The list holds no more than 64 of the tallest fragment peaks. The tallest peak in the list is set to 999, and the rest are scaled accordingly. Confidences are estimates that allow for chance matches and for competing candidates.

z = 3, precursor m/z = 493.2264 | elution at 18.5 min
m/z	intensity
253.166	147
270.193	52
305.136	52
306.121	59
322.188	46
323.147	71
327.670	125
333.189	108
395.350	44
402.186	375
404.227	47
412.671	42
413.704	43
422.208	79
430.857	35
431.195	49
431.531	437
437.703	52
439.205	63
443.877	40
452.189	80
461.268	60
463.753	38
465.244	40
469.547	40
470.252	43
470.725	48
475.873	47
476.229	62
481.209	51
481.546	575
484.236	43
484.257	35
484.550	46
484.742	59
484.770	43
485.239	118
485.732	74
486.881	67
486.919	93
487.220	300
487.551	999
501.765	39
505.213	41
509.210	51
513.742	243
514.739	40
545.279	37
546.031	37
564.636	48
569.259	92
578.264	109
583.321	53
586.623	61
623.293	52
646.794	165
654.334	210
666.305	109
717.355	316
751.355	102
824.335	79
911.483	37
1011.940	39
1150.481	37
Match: ANHEGPW[+31.9898]PSHGTR
ID confidence: probable, 90%
Mods: dioxidation on W7 | Formula: C62H88N22O21 | Precursor mass error: +5.4 ppm | Intensity explained: 49% | Backbone bonds with an ion: 8 of 12 | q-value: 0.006 | Protein: AT-rich interactive domain-containing protein 1A (Arid1a, A2BH40) | Protein positions: 1540-1552
Assignments:
253.166	147	?
270.193	52	?
305.136	52	b3-H2O
306.121	59	b3-NH3
322.188	46	?
323.147	71	b3
327.670	125	y6++
333.189	108	y3
395.350	44	?
402.186	375	?
404.227	47	?
412.671	42	b7++
413.704	43	?
422.208	79	?
430.857	35	?
431.195	49	?
431.531	437	y11+++
437.703	52	?
439.205	63	?
443.877	40	?
452.189	80	b4
461.268	60	?
463.753	38	?
465.244	40	?
469.547	40	y12+++
470.252	43	y4
470.725	48	?
475.873	47	?
476.229	62	y8-H2O++
481.209	51	?
481.546	575	?
484.236	43	?
484.257	35	?
484.550	46	?
484.742	59	?
484.770	43	?
485.239	118	?
485.732	74	?
486.881	67	?
486.919	93	?
487.220	300	parent-H2O+++
487.551	999	parent-NH3+++
501.765	39	?
505.213	41	?
509.210	51	b5
513.742	243	y9++
514.739	40	?
545.279	37	?
546.031	37	?
564.636	48	?
569.259	92	y10-H2O++
578.264	109	y10++
583.321	53	?
586.623	61	?
623.293	52	?
646.794	165	y11++
654.334	210	y6
666.305	109	?
717.355	316	?
751.355	102	?
824.335	79	b7
911.483	37	?
1011.940	39	?
1150.481	37	?

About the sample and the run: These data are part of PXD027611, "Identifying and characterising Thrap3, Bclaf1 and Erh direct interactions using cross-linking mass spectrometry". The origin of the sample is Mus musculus. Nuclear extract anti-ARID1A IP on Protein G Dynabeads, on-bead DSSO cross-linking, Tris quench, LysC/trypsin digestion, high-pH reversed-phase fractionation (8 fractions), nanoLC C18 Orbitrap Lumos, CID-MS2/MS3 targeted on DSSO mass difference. Conditions of this sample: strain: mouse embryonic stem cells; material: nuclear extract; treatment: DSSO cross-linking; extract: anti-ARID1A immunoprecipitation, high-pH reversed-phase fractionated. Proteins were proteolysed with trypsin. Instrument: Orbitrap Fusion Lumos (fragmentation by CID).